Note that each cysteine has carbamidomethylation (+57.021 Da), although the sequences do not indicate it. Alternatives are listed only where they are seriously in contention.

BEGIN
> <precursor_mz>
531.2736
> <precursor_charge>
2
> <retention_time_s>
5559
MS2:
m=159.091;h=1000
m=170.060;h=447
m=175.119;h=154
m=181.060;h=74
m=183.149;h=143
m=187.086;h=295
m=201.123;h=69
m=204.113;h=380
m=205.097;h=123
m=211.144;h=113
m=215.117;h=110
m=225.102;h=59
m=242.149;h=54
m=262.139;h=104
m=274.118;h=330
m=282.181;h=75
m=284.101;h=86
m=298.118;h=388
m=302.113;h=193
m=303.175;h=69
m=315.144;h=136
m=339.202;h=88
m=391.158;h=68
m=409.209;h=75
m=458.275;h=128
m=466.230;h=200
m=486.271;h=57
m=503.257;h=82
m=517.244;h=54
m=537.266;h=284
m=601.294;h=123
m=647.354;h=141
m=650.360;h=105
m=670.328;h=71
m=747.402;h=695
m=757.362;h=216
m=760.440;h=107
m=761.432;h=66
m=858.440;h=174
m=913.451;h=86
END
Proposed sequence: WQPLAGFDK
Estimated confidence: firm, 99%
Calculated monoisotopic mass: 1060.5342 Da; Mass error: -1.4 ppm; Share of listed intensity explained: 56%; Bonds covered: 6 of 8
Identified fragments: [(159.091, "immonium W"), (183.149, "internal-PL-CO"), (205.097, "internal-GF"), (211.144, "internal-PL"), (225.102, "y(4)-NH3^2+"), (242.149, "internal-LAG"), (262.139, "y(2)"), (282.181, "internal-PLA"), (298.118, "b(2)-NH3"), (315.144, "b(2)"), (339.202, "internal-QPL"), (391.158, "internal-AGFD"), (409.209, "y(3)"), (466.230, "y(4)"), (486.271, "internal-PLAGF"), (537.266, "y(5)"), (601.294, "internal-PLAGFD"), (650.360, "y(6)"), (747.402, "y(7)"), (858.440, "y(8)-NH3")]

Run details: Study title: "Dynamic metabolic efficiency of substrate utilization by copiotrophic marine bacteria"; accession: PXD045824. The study's record names Alteromonas macleodii and Ruegeria pomeroyi DSS-3. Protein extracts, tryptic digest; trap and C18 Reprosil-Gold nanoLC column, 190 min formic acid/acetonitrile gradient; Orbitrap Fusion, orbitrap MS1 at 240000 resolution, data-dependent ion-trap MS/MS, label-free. Recorded for this sample: strain: DSS-3; material: cells; medium: acetate. The peptides result from digestion with trypsin. Mass spectrometer used: Orbitrap Fusion.